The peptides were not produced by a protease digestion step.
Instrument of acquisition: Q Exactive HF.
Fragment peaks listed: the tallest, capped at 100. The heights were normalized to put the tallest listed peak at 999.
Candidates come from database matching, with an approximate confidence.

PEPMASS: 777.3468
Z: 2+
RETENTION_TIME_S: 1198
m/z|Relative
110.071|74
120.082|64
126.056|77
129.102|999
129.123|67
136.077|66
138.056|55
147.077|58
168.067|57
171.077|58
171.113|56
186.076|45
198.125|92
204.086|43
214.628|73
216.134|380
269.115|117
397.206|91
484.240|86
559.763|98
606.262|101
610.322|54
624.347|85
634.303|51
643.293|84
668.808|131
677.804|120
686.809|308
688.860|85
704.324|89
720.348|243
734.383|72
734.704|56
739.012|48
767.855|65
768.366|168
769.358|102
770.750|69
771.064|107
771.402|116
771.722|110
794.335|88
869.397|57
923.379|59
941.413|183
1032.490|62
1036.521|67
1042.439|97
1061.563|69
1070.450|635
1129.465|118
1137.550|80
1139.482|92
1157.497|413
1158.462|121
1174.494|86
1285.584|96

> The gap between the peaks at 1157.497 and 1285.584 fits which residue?
The interval measures 128.087 and matches lysine (K), residue mass 128.095.

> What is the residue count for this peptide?
Peptide length = 13 residues.

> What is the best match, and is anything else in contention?
YNRGDSTFESKSY - near certain

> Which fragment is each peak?
269.115: y2; 397.206: y3; 484.240: y4; 606.262: b5; 794.335: b7; 941.413: b8; 1070.450: b9; 1157.497: b10; 1285.584: b11; 643.293: b11^2; 686.809: b12^2; 1139.482: b10-H2O; 677.804: b12-H2O^2; 120.082: imm(F); 136.077: imm(Y)